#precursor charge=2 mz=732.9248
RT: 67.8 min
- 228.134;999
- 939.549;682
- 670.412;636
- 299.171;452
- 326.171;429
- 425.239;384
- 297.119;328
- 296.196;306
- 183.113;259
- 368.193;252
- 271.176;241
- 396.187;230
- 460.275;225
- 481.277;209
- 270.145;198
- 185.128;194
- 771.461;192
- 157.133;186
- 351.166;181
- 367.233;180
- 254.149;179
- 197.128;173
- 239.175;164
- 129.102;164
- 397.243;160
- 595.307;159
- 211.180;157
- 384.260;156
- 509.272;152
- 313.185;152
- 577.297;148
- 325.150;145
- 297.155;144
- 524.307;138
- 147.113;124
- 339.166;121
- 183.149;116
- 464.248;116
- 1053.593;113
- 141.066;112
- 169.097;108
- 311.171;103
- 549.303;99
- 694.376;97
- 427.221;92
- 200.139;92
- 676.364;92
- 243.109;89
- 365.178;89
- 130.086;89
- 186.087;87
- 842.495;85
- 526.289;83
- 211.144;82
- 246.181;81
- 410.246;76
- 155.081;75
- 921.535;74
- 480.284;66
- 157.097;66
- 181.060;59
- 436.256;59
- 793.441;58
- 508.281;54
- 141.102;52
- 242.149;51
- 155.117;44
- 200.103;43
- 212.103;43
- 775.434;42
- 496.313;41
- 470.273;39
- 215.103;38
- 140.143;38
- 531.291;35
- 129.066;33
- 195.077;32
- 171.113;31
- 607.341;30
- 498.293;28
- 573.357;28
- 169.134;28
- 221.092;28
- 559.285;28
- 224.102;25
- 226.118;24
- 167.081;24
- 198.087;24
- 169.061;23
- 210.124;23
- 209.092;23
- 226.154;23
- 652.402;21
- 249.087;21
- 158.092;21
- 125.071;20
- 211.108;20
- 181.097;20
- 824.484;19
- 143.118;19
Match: AGVALNPATPIDVVK 99%
Elemental formula: C66H113N17O20; Mass error: +0.2 ppm; Explained intensity: 48%; Backbone bonds with an ion: 12 of 14; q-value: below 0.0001; Taxon: Priestia megaterium; Observed mass: 1463.835 Da; Stretches of unproven order: A1-G2, D12-V13
Interpreted peaks: 129.066: b2; 129.102: y1-18; 130.086: y1-17; 147.113: y1; 200.139: a3; 210.124: b3-18; 228.134: b3; 246.181: y2; 270.145: PAT internal; 271.176: a4; 299.171: b4; 326.171: PID internal; 425.239: PIDV internal; 427.221: TPID internal; 460.275: y4; 470.273: y9^2; 480.284: PATPI internal; 509.272: b6-17; 524.307: PIDVV internal; 573.357: y5; 595.307: PATPID internal; 652.402: y6-18; 670.412: y6; 771.461: y7; 824.484: y8-18; 842.495: y8; 921.535: y9-18; 939.549: y9; 1053.593: y10

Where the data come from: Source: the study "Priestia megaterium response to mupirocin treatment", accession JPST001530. Sample source (organism): Priestia megaterium NBRC 15308 = ATCC 14581. Sample conditions: strain: NBRC 15308 (ATCC 14581). Enzyme used for proteolysis: trypsin. The measurements were made on Q Exactive.